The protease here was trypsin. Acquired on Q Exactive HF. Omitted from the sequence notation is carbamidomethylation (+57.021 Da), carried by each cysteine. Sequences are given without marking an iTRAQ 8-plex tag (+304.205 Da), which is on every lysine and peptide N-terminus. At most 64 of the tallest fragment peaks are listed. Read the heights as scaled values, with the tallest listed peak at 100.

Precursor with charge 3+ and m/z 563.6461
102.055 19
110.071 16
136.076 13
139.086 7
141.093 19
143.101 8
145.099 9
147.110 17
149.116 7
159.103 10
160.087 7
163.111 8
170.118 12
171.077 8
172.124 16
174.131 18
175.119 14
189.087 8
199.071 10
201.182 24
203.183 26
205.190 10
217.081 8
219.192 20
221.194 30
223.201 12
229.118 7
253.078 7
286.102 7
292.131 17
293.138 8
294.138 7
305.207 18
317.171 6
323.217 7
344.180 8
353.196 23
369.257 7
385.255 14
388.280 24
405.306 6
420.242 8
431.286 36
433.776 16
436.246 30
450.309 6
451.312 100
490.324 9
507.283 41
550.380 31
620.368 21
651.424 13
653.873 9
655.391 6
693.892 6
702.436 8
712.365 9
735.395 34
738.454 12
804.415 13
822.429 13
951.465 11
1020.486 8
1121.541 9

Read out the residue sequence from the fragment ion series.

With a charge of 3+, the precursor at m/z 563.6461 amounts to 1687.916 Da as a neutral molecule.

The y ladder begins at 19.018 (water plus a proton) and is read from the C-terminus:
y1 451.312: +432.294 = K(+304.21)
y2 550.380: +99.068 = V
y3 651.424: +101.044 = T
y4 738.454: +87.030 = S
Intact peptide (MH+) less the final y ion: 950.47 = a stretch that the mass alone does not identify

Here is the b series, read from the N-terminus and starting from a proton (1.007):
b1 436.246: +435.239 = M with the terminal +304.21
b2 507.283: +71.037 = A
b3 620.368: +113.085 = L/I
b4 735.395: +115.027 = D
b5 822.429: +87.034 = S
b6 951.465: +129.036 = E

Matched to MALDSESTVK, 1687.928 Da calc. Note that the steps do not separate L from I.

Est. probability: 0.99
Peak assignments:
mz,ion
102.055,imm E
305.207,tag ion
436.246,b1+
451.312,y1+
507.283,b2+
550.380,y2+
620.368,b3+
651.424,y3+
735.395,b4+
738.454,y4+
804.415,b5-H2O+
822.429,b5+
951.465,b6+
1020.486,b7-H2O+
1121.541,b8-H2O+